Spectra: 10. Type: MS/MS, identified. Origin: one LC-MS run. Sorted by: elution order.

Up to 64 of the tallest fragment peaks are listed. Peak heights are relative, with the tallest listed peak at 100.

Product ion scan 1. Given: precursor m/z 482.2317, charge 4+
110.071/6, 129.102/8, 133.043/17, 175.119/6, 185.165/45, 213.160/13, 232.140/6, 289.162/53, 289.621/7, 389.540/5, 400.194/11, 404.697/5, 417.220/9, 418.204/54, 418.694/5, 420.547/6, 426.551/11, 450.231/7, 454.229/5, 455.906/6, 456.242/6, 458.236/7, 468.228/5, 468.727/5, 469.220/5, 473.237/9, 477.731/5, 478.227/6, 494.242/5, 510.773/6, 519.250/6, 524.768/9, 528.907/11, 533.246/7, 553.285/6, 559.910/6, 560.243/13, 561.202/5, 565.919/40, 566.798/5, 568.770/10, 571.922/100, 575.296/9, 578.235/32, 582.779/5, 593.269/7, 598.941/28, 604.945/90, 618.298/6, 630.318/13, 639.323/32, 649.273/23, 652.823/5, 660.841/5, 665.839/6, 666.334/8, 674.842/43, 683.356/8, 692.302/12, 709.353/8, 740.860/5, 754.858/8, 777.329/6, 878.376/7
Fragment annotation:
- 175.119: y1
- 232.140: y2
- 289.162: y3
- 418.204: y4
- 578.235: y5
- 289.621: y5(2+)
- 649.273: y6
- 777.329: y7
- 878.376: y8
- 528.907: y13(3+)
- 571.922: y14(3+)
- 604.945: y15(3+)
- 213.160: b2
- 456.242: b7(2+)
- 524.768: b8(2+)
- 575.296: b9(2+)
- 639.323: b10(2+)
- 426.551: b10(3+)
- 674.842: b11(2+)
- 450.231: b11(3+)
- 754.858: b12(2+)
- 400.194: y4-H2O
- 630.318: b10-H2O(2+)
- 665.839: b11-H2O(2+)
- 666.334: b11-NH3(2+)
- 185.165: a2
- 477.731: prec-H2O(4+)
- 110.071: imm H
- 133.043: imm C(cam)
Likeliest peptide: LVEERHFHTQAC(cam)EGGR - very strong
Modifications: carbamidomethylation on C12
Mass error: +0.8 ppm
Residues whose order the peaks leave open: E4-F7

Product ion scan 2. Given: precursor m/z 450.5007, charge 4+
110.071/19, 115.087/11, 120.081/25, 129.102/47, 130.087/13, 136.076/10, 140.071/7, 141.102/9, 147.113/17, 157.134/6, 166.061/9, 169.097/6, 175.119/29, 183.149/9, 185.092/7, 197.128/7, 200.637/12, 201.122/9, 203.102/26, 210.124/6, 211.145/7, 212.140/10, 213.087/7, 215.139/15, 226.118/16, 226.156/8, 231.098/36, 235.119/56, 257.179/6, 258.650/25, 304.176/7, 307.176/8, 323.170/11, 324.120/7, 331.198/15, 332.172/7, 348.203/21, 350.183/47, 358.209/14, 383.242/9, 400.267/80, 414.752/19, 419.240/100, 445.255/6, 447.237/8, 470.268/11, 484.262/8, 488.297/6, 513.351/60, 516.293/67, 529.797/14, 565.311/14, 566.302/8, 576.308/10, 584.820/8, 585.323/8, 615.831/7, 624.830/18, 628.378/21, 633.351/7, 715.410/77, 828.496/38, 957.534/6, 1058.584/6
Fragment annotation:
- 175.119: y1
- 400.267: y3
- 200.637: y3(2+)
- 513.351: y4
- 257.179: y4(2+)
- 628.378: y5
- 715.410: y6
- 358.209: y6(2+)
- 828.496: y7
- 414.752: y7(2+)
- 957.534: y8
- 1058.584: y9
- 529.797: y9(2+)
- 235.119: b2
- 348.203: b3
- 419.240: b4
- 210.124: b4(2+)
- 516.293: b5
- 258.650: b5(2+)
- 307.176: b6(2+)
- 383.242: y3-NH3
- 470.268: y8-H2O(2+)
- 584.820: y10-H2O(2+)
- 633.351: y11-H2O(2+)
- 488.297: a5
- 141.102: internal AP-CO
- 169.097: internal AP
- 183.149: internal IP-CO
- 201.122: internal IS
- 203.102: internal TE-CO
- 211.145: internal IP
- 213.087: internal TE-H2O
- 226.118: internal PQ
- 226.156: internal PK
- 231.098: internal TE
- 323.170: internal PPQ
- 110.071: imm H
- 585.323: y10-H2O(2+)+i
Likeliest peptide: PHIAPPQTEISDIPKR - very strong
Modifications: none
Mass error: -0.0 ppm
Residues whose order the peaks leave open: P1-H2, P14-K15

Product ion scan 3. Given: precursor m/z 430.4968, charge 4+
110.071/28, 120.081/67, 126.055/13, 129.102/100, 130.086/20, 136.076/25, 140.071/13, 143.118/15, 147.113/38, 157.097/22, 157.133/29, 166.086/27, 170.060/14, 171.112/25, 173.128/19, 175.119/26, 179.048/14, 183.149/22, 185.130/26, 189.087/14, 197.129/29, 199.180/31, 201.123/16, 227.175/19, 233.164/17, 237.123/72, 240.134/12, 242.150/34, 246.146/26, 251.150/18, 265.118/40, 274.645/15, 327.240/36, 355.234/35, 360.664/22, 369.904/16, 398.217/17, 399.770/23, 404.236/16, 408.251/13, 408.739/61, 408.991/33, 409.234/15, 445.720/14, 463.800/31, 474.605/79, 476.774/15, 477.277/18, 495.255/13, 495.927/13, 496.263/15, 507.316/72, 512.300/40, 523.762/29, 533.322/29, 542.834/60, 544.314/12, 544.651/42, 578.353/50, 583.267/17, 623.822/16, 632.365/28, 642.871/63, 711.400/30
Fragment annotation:
- 175.119: y1
- 399.770: y7(2+)
- 463.800: y8(2+)
- 507.316: y9(2+)
- 542.834: y10(2+)
- 578.353: y11(2+)
- 642.871: y12(2+)
- 711.400: y13(2+)
- 474.605: y13(3+)
- 512.300: y14(3+)
- 544.651: y15(3+)
- 408.739: y15(4+)
- 157.097: a2
- 110.071: imm H
- 408.991: y15(4+)+i
Likeliest peptide: SPLHEAASQGRLLALR - very strong
Modifications: none
Mass error: -0.4 ppm
Residues whose order the peaks leave open: G10-L15

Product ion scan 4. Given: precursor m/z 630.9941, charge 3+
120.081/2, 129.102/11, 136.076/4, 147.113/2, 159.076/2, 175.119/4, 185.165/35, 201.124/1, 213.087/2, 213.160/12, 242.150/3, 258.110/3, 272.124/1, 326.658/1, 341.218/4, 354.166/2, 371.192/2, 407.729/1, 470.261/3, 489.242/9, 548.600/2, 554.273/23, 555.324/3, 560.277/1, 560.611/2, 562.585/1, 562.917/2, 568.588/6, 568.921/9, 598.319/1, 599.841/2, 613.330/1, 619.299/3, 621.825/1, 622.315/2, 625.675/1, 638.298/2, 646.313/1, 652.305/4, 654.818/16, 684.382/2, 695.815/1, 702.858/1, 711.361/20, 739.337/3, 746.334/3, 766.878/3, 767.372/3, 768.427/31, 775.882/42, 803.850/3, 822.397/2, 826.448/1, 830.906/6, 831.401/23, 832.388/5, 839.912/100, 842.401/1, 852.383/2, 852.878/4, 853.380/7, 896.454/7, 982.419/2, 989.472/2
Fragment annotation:
- 175.119: y1
- 489.242: y4
- 652.305: y5
- 326.658: y5(2+)
- 739.337: y6
- 853.380: y7
- 982.419: y8
- 619.299: y10(2+)
- 654.818: y11(2+)
- 711.361: y12(2+)
- 775.882: y13(2+)
- 839.912: y14(2+)
- 560.277: y14(3+)
- 896.454: y15(2+)
- 213.160: b2
- 341.218: b3
- 470.261: b4
- 766.878: y13-H2O(2+)
- 767.372: y13-NH3(2+)
- 830.906: y14-H2O(2+)
- 831.401: y14-NH3(2+)
- 185.165: a2
- 242.150: internal IQ
- 258.110: internal QE
- 371.192: internal IQE
- 136.076: imm Y
- 560.611: y14(3+)+i
Likeliest peptide: VIQEIARVENSYGQER - very strong
Modifications: none
Mass error: +0.5 ppm
Residues whose order the peaks leave open: R7-V8, G13-E15

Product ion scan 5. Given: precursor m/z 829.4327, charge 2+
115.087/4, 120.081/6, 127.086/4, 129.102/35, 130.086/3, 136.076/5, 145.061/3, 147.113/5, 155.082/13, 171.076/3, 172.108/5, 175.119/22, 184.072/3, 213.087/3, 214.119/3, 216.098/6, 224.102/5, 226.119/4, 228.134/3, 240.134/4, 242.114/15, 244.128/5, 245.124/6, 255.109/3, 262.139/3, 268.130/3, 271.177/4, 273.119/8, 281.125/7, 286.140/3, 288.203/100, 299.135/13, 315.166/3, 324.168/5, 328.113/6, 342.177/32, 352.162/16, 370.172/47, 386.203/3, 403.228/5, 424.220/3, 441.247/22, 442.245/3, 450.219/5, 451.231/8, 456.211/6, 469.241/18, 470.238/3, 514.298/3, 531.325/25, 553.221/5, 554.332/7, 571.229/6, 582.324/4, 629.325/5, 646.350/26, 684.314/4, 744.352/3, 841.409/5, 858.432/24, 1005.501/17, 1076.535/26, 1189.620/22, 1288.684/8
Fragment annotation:
- 175.119: y1
- 288.203: y2
- 403.228: y3
- 531.325: y4
- 646.350: y5
- 858.432: y7
- 1005.501: y8
- 1076.535: y9
- 1189.620: y10
- 1288.684: y11
- 155.082: b2
- 242.114: b3
- 299.135: b4
- 370.172: b5
- 469.241: b6
- 582.324: b7
- 271.177: y2-NH3
- 386.203: y3-NH3
- 514.298: y4-NH3
- 629.325: y5-NH3
- 744.352: y6-NH3
- 841.409: y7-NH3
- 224.102: b3-H2O
- 281.125: b4-H2O
- 352.162: b5-H2O
- 451.231: b6-H2O
- 127.086: a2
- 214.119: a3
- 342.177: a5
- 441.247: a6
- 554.332: a7
- 145.061: internal GS
- 213.087: internal PD
- 216.098: internal SGA
- 228.134: internal GAV
- 244.128: internal DK
- 273.119: internal GSGA
- 315.166: internal SGAV
- 328.113: internal PDD
- 456.211: internal PDDK
- 120.081: imm F
Likeliest peptide: PGSGAVLAFPDDKDLR - very strong
Modifications: none
Mass error: +2.2 ppm
Residues whose order the peaks leave open: P1-G2, P10-D11

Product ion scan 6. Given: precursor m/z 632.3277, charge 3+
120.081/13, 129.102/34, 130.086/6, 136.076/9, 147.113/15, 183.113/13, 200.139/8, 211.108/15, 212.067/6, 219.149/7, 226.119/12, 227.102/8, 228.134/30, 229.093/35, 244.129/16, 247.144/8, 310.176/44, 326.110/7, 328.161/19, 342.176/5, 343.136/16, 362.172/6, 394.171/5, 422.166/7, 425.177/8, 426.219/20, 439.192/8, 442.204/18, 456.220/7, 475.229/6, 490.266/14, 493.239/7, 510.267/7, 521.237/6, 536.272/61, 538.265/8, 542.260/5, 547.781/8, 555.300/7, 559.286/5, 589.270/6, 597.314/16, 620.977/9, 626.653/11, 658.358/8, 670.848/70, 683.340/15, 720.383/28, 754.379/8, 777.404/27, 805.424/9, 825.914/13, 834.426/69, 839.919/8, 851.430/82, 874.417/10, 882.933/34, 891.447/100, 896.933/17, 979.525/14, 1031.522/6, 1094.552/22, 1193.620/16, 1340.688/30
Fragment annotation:
- 147.113: y1
- 310.176: y2
- 536.272: y4
- 683.340: y5
- 754.379: y6
- 851.430: y7
- 426.219: y7(2+)
- 979.525: y8
- 490.266: y8(2+)
- 1094.552: y9
- 547.781: y9(2+)
- 1193.620: y10
- 597.314: y10(2+)
- 1340.688: y11
- 670.848: y11(2+)
- 720.383: y12(2+)
- 777.404: y13(2+)
- 834.426: y14(2+)
- 891.447: y15(2+)
- 228.134: b2
- 342.176: b3
- 456.220: b4
- 129.102: y1-H2O
- 130.086: y1-NH3
- 825.914: y14-NH3(2+)
- 882.933: y15-NH3(2+)
- 211.108: b2-NH3
- 439.192: b4-NH3
- 538.265: b5-NH3
- 200.139: a2
- 626.653: prec-NH3(3+)
- 219.149: internal VF-CO
- 227.102: internal PE
- 229.093: internal NN
- 244.129: internal DK
- 247.144: internal VF
- 328.161: internal NNV
- 343.136: internal NNN
- 362.172: internal FVD
- 442.204: internal NNNV
- 475.229: internal NNVF
- 542.260: internal PAFPE
- 120.081: imm F
- 136.076: imm Y
Likeliest peptide: INNNVFVDKPAFPEYK - very strong
Modifications: none
Mass error: -0.6 ppm
Residues whose order the peaks leave open: P13-E14

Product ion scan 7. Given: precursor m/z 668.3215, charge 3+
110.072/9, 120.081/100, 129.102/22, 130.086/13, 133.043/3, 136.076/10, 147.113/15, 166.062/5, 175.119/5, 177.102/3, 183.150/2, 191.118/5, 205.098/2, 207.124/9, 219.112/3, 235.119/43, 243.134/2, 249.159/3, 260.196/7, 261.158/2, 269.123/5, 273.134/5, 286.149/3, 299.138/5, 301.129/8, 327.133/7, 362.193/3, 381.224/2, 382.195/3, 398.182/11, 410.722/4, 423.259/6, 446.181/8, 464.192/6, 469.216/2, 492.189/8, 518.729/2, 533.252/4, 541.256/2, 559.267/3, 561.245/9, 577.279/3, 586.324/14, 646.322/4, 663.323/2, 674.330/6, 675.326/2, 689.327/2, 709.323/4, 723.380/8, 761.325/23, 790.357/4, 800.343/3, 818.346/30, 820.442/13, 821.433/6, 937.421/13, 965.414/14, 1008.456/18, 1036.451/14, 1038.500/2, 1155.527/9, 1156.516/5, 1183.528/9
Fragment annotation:
- 147.113: y1
- 260.196: y2
- 423.259: y3
- 586.324: y4
- 723.380: y5
- 362.193: y5(2+)
- 820.442: y6
- 410.722: y6(2+)
- 286.149: b2
- 559.267: b4
- 761.325: b6
- 818.346: b7
- 965.414: b8
- 1036.451: b9
- 518.729: b9(2+)
- 1183.528: b10
- 709.323: b12(2+)
- 129.102: y1-H2O
- 130.086: y1-NH3
- 269.123: b2-NH3
- 381.224: b3-H2O
- 191.118: b3-H2O(2+)
- 541.256: b4-H2O
- 800.343: b7-H2O
- 937.421: a8
- 1008.456: a9
- 1155.527: a10
- 177.102: internal GF-CO
- 205.098: internal GF
- 207.124: internal PH-CO
- 219.112: internal FA
- 235.119: internal PH
- 273.134: internal HY-CO
- 299.138: internal YY-CO
- 301.129: internal HY
- 327.133: internal YY
- 398.182: internal PHY
- 464.192: internal HYY
- 561.245: internal PHYY
- 577.279: internal HYYI
- 674.330: internal PHYYI
- 110.072: imm H
- 120.081: imm F
- 133.043: imm C(cam)
- 136.076: imm Y
Likeliest peptide: ERLC(cam)SDGFAFPHYYIK - very strong
Modifications: carbamidomethylation on C4
Mass error: +1.0 ppm
Residues whose order the peaks leave open: E1-R2, L3-C4, S5-D6

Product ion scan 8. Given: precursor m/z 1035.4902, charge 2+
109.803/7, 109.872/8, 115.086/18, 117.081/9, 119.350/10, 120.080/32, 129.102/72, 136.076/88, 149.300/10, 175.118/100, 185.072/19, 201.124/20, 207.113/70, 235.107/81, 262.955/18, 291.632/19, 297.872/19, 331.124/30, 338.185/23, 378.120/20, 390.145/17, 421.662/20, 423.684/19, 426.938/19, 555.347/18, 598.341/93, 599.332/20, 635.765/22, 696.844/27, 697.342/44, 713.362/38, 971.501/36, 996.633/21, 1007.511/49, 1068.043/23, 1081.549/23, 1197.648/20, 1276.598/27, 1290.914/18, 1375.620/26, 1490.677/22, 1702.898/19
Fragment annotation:
- 175.118: y1
- 338.185: y2
- 598.341: y4
- 713.362: y5
- 696.844: y10(2+)
- 235.107: b2
- 1276.598: y9-NH3
- 1375.620: y10-NH3
- 1490.677: y11-NH3
- 207.113: a2
- 201.124: internal LS
- 331.124: internal SQD
- 120.080: imm F
- 136.076: imm Y
- 697.342: y10(2+)+i
Likeliest peptide: YALSQDVC(cam)TYRDFIYR - strong
Modifications: carbamidomethylation on C8
Mass error: -0.9 ppm
Residues whose order the peaks leave open: Y1-A2, L3-D6, V7-R11, F13-I14

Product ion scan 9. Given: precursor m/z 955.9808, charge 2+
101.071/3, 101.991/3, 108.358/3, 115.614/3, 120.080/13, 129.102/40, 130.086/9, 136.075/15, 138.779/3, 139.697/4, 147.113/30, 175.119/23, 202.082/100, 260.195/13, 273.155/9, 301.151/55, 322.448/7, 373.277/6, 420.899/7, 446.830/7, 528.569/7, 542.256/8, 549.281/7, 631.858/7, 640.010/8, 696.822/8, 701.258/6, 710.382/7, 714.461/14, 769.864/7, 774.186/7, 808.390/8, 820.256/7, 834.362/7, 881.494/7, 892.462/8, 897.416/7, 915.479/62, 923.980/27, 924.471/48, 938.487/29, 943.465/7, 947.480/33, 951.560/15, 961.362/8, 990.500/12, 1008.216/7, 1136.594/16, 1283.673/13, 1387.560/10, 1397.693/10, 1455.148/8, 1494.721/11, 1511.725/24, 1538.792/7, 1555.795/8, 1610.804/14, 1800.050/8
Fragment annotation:
- 147.113: y1
- 260.195: y2
- 373.277: y3
- 714.461: y6
- 1136.594: y9
- 1283.673: y10
- 1397.693: y11
- 1511.725: y12
- 1610.804: y13
- 202.082: b2
- 301.151: b3
- 129.102: y1-H2O
- 130.086: y1-NH3
- 1494.721: y12-NH3
- 696.822: b12-H2O(2+)
- 273.155: a3
- 947.480: prec-NH3(2+)
- 101.071: imm Q
- 120.080: imm F
Likeliest peptide: SNVVNNFFC(cam)DRGQLLK - very strong
Modifications: carbamidomethylation on C9
Mass error: +0.1 ppm
Residues whose order the peaks leave open: S1-N2, F8-D10, R11-Q13

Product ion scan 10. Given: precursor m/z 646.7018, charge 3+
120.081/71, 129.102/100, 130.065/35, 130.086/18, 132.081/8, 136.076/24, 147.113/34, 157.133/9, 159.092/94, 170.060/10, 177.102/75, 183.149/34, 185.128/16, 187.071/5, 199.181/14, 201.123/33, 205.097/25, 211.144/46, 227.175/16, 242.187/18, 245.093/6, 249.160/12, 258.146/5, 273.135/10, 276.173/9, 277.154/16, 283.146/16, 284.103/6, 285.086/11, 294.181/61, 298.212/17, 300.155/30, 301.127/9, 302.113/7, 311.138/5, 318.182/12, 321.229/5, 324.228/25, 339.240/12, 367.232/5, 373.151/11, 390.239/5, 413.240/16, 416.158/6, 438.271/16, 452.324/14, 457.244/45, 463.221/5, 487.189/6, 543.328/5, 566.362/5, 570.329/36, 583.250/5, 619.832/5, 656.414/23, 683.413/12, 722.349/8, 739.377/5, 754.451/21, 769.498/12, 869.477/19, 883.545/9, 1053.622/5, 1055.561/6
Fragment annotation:
- 147.113: y1
- 294.181: y2
- 457.244: y3
- 570.329: y4
- 683.413: y5
- 754.451: y6
- 869.477: y7
- 1055.561: y8
- 205.097: b2
- 318.182: b3
- 543.328: b5
- 656.414: b6
- 769.498: b7
- 883.545: b8
- 129.102: y1-H2O
- 130.086: y1-NH3
- 276.173: y2-H2O
- 277.154: y2-NH3
- 619.832: b11-NH3(2+)
- 177.102: a2
- 157.133: internal AI-CO
- 183.149: internal PL-CO
- 185.128: internal AI
- 187.071: internal DA
- 199.181: internal LI-CO
- 211.144: internal PL
- 227.175: internal LI
- 242.187: internal LK
- 273.135: internal NW-CO
- 283.146: internal YF-CO
- 298.212: internal AIL
- 300.155: internal DAI
- 301.127: internal NW
- 302.113: internal WD
- 311.138: internal YF
- 324.228: internal PLI
- 339.240: internal LKP
- 373.151: internal WDA
- 390.239: internal ILY
- 413.240: internal DAIL
- 416.158: internal NWD
- 438.271: internal PLIN
- 452.324: internal LKPL
- 739.377: internal PLINWD
- 120.081: imm F
- 136.076: imm Y
- 159.092: imm W
Likeliest peptide: GFLKPLINWDAILYFK - very strong
Modifications: none
Mass error: +1.1 ppm
Residues whose order the peaks leave open: G1-F2, K4-P5

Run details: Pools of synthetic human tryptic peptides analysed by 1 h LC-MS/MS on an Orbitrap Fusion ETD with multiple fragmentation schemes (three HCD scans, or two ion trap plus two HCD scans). Recorded for this sample: run type: standard. These are HCD spectra. The sample consists of synthetic peptides.